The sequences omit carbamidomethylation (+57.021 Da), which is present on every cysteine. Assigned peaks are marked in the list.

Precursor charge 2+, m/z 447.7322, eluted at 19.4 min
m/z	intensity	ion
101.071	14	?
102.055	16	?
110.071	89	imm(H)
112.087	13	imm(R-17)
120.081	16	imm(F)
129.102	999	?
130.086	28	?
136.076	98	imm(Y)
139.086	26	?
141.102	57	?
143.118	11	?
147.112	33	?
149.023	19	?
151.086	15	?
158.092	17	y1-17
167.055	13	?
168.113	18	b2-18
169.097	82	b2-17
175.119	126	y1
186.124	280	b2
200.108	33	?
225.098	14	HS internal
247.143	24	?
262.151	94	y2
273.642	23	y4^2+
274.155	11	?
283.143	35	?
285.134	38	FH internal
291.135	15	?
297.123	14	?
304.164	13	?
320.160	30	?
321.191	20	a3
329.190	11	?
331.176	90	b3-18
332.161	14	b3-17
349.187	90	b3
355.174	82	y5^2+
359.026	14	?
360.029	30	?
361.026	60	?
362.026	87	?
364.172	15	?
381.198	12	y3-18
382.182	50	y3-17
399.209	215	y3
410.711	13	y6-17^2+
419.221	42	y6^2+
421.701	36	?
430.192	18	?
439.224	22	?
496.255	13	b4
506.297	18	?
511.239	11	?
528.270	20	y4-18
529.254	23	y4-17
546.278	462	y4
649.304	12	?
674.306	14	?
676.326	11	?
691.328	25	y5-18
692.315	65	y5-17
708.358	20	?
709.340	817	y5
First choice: GKYFHSR
Conf.: 99%
Mods: none; Matched intensity: 62%; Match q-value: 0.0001; Protein match: Flavin-containing monooxygenase 5 (Fmo5, P97872); Protein positions: 169-175; Taxon: Mus musculus; Observed mass: 893.450 Da; Order not fixed by the main ion series: none

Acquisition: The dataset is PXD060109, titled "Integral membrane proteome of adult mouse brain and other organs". Organism(s): Mus musculus. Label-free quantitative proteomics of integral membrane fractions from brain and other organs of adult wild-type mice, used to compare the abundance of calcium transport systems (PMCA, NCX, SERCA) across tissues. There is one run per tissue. The protease here was trypsin.